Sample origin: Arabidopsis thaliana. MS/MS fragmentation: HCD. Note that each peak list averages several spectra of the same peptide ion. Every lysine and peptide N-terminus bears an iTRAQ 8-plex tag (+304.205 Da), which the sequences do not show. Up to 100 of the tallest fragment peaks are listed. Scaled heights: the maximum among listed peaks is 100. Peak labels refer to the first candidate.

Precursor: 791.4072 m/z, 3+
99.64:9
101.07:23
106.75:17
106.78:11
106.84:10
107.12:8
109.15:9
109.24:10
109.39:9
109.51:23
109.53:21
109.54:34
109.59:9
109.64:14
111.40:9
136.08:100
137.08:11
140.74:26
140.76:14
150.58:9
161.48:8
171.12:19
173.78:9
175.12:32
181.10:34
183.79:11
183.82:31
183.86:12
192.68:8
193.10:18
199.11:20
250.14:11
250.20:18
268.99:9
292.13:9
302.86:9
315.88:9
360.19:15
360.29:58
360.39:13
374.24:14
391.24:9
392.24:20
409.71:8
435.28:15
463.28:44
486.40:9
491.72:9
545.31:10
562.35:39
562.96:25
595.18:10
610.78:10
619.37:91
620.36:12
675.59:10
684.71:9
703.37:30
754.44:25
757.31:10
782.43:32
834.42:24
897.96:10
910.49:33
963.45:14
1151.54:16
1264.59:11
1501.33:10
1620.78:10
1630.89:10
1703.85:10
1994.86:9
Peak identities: 101.07 imm. Q, 136.08 imm. Y, 137.08 imm. Y M+1, 175.12 y1, 392.24 b1, 435.28 a2, 463.28 b2, 545.31 y4, 562.35 b3, 619.37 b4, 620.36 b4 M+1, 703.37 y6, 754.44 a5, 782.43 b5, 834.42 y7, 910.49 b6, 963.45 y8, 1151.54 y10, 1264.59 y11
Rank 1: SAVGYQPTLSTEMGTLQER (0.99)
Mods: only the fixed ones
Explained intensity: 44%
Protein's organism: Arabidopsis thaliana
Stretches of unproven order: P7-T8, S10-T11, G14-T15, L16-E18